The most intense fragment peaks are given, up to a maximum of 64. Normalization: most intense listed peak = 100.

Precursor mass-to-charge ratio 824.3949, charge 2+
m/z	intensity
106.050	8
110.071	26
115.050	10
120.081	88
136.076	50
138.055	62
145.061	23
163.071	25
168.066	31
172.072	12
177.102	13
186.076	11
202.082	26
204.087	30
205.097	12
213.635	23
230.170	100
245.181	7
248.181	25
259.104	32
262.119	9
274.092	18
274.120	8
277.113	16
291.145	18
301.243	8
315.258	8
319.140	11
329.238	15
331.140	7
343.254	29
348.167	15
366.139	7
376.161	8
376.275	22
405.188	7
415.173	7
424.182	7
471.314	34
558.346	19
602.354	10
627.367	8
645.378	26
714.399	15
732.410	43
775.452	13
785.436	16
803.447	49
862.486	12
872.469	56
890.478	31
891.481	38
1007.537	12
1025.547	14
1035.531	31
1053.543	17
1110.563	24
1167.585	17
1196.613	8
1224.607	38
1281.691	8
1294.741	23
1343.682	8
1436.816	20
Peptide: (tmt)-LQSSSASYGGGFGGGS (prob. 99%)
Modified residues: a TMT 6/10/11-plex tag on the N-terminus | Calculated mass: 1646.7739 Da | Error: +0.8 ppm | Cleavages seen: 14 of 15 | Taxon: Homo sapiens | Observed mass: 1646.775 Da | Specificity: one end was not made by the enzyme
Assigned peaks:
106.050	8	y1
110.071	26	unknown
115.050	10	internal GG
120.081	88	Imm-F
136.076	50	Imm-Y
138.055	62	unknown
145.061	23	y2-H2O
163.071	25	y2
168.066	31	unknown
172.072	12	internal GGG
177.102	13	internal GF-CO
186.076	11	unknown
202.082	26	y3-H2O
204.087	30	unknown
205.097	12	internal GF
213.635	23	unknown
230.170	100	tag ion
245.181	7	unknown
248.181	25	unknown
259.104	32	y4-H2O
262.119	9	internal GGF
274.092	18	unknown
274.120	8	unknown
277.113	16	y4
291.145	18	unknown
301.243	8	unknown
315.258	8	a1
319.140	11	internal GGGF
329.238	15	unknown
331.140	7	unknown
343.254	29	b1
348.167	15	unknown
366.139	7	unknown
376.161	8	unknown
376.275	22	unknown
405.188	7	unknown
415.173	7	unknown
424.182	7	y5
471.314	34	b2
558.346	19	b3
602.354	10	unknown
627.367	8	b4-H2O
645.378	26	b4
714.399	15	b5-H2O
732.410	43	b5
775.452	13	a6
785.436	16	b6-H2O
803.447	49	b6
862.486	12	a7
872.469	56	b7-H2O
890.478	31	b7
891.481	38	unknown
1007.537	12	unknown
1025.547	14	a8
1035.531	31	b8-H2O
1053.543	17	b8
1110.563	24	b9
1167.585	17	b10
1196.613	8	a11
1224.607	38	b11
1281.691	8	unknown
1294.741	23	unknown
1343.682	8	unknown
1436.816	20	unknown

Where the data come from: Sample organism: Homo sapiens. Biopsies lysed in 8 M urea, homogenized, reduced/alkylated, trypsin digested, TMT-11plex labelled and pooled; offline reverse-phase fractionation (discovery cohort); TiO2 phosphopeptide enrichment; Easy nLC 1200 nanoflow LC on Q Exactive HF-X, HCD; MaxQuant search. The sample: material: esophageal biopsy; multiplexed: Barrett's esophagus, paired adjacent normal and non-Barrett's control biopsies. Enzymatic digestion was performed using trypsin. Data acquired on Q Exactive HF-X. These are deconvoluted peaks, so an ion of higher charge, the precursor included, can appear at its 1+ m/z.